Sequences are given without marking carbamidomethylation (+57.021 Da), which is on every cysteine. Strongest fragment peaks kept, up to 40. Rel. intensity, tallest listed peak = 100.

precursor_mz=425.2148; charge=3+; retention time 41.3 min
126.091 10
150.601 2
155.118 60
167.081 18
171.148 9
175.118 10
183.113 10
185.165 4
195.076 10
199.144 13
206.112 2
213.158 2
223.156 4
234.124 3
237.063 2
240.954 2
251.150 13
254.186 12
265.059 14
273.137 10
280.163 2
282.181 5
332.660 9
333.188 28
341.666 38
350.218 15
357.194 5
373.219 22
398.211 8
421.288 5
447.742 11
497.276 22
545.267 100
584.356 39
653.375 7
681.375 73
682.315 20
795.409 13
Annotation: {"175.12": "y1", "333.19": "y3", "545.27": "y5", "273.14": "y5^2+", "341.67": "y6^2+", "795.41": "y7", "398.21": "y7^2+", "447.74": "y8^2+", "497.28": "y9^2+", "332.66": "y6-H2O^2+", "183.11": "b2-H3PO4", "282.18": "b3-H3PO4", "171.15": "VV-CO internal", "185.17": "IV-CO internal", "199.14": "VV internal", "213.16": "IV internal", "223.16": "IH-CO internal", "251.15": "IH internal", "350.22": "VIH internal"}
Proposed peptides:
1) S[Phospho]IVVIHPDTGR (0.99)
Mods: phosphorylation on S1
Theoretical neutral mass: 1272.6228 Da
Matched intensity: 51%
Backbone bonds with an ion: 7 of 10
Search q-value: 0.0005
Protein: Periplakin (PPL, O60437)
Location: 1657-1667
Protein's organism: Homo sapiens
Neutral mass: 1272.623 Da
Residues whose order the peaks leave open: S1-I2, P7-D8, T9-G10

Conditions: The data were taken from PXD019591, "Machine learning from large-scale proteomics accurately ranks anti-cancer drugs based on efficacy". Species: Homo sapiens. Recorded for this sample: material: cancer cell line. Cleavage enzyme: trypsin. Tandem mass spectra were obtained on Q Exactive Plus.